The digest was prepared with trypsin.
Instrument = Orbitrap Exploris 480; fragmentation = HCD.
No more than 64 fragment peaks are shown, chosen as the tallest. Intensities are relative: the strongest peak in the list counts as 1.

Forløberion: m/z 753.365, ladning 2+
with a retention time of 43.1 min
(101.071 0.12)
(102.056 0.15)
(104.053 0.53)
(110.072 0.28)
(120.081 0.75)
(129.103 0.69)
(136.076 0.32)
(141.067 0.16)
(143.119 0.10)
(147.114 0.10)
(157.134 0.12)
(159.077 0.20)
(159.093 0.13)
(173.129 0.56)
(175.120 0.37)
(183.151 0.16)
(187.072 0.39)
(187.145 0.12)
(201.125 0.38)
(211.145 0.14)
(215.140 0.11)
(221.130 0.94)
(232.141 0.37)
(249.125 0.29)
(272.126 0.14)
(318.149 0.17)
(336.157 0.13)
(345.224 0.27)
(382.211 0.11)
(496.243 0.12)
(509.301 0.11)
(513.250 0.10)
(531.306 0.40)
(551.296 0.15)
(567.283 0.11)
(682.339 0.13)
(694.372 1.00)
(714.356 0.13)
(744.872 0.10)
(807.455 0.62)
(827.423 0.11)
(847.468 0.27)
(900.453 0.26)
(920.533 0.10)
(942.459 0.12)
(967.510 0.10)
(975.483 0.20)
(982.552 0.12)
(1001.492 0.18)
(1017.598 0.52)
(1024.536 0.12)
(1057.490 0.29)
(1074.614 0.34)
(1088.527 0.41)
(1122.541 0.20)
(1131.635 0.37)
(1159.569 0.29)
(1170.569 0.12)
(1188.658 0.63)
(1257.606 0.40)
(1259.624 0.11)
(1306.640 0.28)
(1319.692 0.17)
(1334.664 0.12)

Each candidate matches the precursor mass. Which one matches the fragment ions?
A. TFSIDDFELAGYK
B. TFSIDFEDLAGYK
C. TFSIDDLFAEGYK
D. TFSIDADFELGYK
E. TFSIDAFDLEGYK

The peptide is TFSIDDLFAEGYK (C). Per candidate, the matched b and y ions number 8 for A, 7 for B, 11 for C, 7 for D and 8 for E.

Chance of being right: 99%
Labelled peaks: 147.11 (y1), 496.24 (y4), 567.28 (y5), 714.36 (y6), 827.42 (y7), 942.46 (y8), 1057.49 (y9), 1170.57 (y10), 1257.61 (y11), 249.13 (b2), 336.16 (b3), 129.10 (y1-H2O), 318.15 (b3-H2O), 221.13 (a2), 102.06 (immonium E), 120.08 (immonium F), 136.08 (immonium Y)
Another precursor seems to contribute: GEMGGGPIIYWLGR (2+), giving 175.12 (y1), 187.07 (b2), 232.14 (y2), 345.22 (y3), 531.31 (y4), 694.37 (y5), 807.46 (y6), 1017.60 (y8), 1074.61 (y9), 1131.64 (y10), 1188.66 (y11), 1319.69 (y12)